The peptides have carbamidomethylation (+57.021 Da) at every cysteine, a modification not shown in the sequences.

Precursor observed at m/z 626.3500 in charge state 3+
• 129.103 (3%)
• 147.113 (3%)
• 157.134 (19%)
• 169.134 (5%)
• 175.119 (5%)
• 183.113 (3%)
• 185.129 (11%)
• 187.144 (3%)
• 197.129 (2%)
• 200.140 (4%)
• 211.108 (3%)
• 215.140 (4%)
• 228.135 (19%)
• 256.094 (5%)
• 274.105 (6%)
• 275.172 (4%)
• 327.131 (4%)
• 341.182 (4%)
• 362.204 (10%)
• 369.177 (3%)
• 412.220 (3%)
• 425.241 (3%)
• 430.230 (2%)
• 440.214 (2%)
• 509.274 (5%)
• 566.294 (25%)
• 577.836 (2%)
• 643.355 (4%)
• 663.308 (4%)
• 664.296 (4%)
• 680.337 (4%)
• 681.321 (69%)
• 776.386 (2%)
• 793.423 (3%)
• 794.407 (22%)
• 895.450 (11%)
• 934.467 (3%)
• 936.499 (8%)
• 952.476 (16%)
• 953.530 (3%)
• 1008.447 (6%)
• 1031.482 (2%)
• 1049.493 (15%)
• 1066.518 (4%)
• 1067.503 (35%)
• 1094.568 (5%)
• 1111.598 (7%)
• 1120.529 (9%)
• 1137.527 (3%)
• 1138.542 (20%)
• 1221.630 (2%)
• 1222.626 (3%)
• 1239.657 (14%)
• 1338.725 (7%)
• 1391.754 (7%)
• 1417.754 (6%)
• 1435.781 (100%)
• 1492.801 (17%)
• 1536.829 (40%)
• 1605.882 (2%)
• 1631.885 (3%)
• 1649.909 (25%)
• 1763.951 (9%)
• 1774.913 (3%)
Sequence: LNITPVQGTPGRPANVSR
Est. probability: 0.99
PTMs: none; Chemical formula: C80H137N27O25; Matched intensity: 41%; Backbone bonds with an ion: 10 of 17; Precursor neutral mass: 1876.028 Da
What each peak is: 169.134 = int. PV-CO | 175.119 = y1 | 187.144 = int. IT-CO | 197.129 = int. PV | 200.140 = a2 | 211.108 = b2-NH3 | 215.140 = int. IT | 228.135 = b2 | 425.241 = b4-NH3 | 643.355 = y6 | 936.499 = y9-NH3 | 953.530 = y9 | 1094.568 = y11-NH3 | 1111.598 = y11 | 1222.626 = y12-NH3 | 1239.657 = y12 | 1338.725 = y13 | 1435.781 = y14 | 1536.829 = y15 | 1649.909 = y16 | 1763.951 = y17

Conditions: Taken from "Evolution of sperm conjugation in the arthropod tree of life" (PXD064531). Proteins were cut into peptides with trypsin. The spectra were recorded on Orbitrap Fusion Lumos.